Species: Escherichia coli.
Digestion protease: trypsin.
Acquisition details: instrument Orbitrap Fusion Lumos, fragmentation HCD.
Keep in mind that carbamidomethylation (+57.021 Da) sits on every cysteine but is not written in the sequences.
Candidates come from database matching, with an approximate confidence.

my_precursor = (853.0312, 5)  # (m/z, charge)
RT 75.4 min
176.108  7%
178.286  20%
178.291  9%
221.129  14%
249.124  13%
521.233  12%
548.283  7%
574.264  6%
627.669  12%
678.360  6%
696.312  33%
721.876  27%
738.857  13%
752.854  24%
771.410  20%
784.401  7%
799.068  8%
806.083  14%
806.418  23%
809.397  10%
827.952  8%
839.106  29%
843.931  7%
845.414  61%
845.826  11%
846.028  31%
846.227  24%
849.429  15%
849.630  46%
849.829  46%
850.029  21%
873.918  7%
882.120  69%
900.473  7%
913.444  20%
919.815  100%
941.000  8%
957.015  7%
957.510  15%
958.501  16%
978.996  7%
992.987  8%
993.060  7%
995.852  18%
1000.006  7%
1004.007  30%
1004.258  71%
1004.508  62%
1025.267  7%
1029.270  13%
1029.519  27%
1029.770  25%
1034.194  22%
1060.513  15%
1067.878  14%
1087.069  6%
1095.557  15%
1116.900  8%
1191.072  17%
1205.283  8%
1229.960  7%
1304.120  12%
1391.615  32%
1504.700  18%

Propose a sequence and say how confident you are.
FTTSHPIEFTDDIIEVYRDTPELVSFLHLPVQSGSDR
Confidence in the match: 0.99

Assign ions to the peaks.
521.233: y5, 845.414: y8, 958.501: y9, 1095.557: y10, 548.283: y10^2, 678.360: y12^2, 721.876: y13^2, 771.410: y14^2, 827.952: y15^2, 941.000: y17^2, 627.669: y17^3, 806.083: y21^3, 839.106: y22^3, 882.120: y23^3, 919.815: y24^3, 957.510: y25^3, 995.852: y26^3, 1034.194: y27^3, 1067.878: y28^3, 1116.900: y29^3, 1229.960: y32^3, 249.124: b2, 574.264: b5, 784.401: b7, 913.444: b8, 1060.513: b9, 1391.615: b12, 696.312: b12^2, 1504.700: b13, 752.854: b13^2, 809.397: b14^2, 873.918: b15^2, 1191.072: b20^2, 1304.120: b22^2, 221.129: a2, 849.429: prec-18^5, 849.630: prec-17^5, 806.418: y21^3 M+1, 849.829: prec-17^5 M+1, 850.029: prec-17^5 M+2

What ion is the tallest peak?
Ion: y24^3. m/z: 919.815. Corresponds to the last 24 residues (IEVYRDTPELVSFLHLPVQSGSDR), charge 3+.